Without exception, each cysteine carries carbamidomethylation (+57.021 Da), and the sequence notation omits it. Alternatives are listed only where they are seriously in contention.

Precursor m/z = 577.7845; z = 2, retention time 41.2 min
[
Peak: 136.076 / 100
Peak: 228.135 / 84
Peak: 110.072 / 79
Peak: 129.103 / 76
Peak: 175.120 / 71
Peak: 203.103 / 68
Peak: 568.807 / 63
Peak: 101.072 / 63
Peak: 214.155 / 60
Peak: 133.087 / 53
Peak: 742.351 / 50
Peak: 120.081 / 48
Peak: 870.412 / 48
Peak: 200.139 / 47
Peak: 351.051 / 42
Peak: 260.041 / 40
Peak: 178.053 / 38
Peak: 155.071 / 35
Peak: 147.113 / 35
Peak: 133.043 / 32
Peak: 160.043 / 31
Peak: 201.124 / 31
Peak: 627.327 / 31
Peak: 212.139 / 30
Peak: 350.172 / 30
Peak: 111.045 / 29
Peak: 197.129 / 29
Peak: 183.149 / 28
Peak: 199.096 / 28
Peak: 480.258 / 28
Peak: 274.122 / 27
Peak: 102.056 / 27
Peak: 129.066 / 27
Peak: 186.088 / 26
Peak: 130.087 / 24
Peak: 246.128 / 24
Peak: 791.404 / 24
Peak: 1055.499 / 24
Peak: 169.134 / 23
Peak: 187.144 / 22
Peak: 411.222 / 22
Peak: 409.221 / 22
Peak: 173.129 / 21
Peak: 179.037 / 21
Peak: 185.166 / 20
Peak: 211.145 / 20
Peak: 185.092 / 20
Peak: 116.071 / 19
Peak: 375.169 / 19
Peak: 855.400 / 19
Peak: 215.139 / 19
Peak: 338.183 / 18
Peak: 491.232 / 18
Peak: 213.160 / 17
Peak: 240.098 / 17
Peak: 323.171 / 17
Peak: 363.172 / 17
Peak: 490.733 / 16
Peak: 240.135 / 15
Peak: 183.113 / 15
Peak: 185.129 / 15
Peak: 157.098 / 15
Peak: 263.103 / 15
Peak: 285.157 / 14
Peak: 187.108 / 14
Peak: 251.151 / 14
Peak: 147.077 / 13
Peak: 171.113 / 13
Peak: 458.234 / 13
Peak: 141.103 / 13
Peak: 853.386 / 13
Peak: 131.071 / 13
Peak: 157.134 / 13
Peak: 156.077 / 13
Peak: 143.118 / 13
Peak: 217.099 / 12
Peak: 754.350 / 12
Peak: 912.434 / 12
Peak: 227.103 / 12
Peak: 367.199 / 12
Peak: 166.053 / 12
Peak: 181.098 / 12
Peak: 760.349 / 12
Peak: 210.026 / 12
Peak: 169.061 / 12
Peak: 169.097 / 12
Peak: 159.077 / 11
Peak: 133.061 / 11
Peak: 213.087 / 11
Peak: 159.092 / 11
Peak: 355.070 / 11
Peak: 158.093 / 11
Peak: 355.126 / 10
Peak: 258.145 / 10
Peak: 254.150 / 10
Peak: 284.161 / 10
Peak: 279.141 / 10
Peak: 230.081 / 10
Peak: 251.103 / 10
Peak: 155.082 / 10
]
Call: VGQQDFAAYR (prob. 99%)
Chemical formula: C51H75N15O16 | Matched intensity: 26% | Cleavages seen: 9 of 9 | Observed mass: 1153.554 Da | Stretches of unproven order: none
Fragment matches:
175.120: y1
338.183: y2
409.221: y3
480.258: y4
627.327: y5
742.351: y6
870.412: y7
1055.499: y9
157.098: b2
285.157: b3
158.093: y1-NH3
853.386: y7-NH3
490.733: y8-H2O^2
129.103: a2
101.072: immonium Q
120.081: immonium F
136.076: immonium Y
491.232: y8-H2O^2 isotope

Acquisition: The digestion used trypsin. MS2 spectra: HCD, acquired on Q Exactive.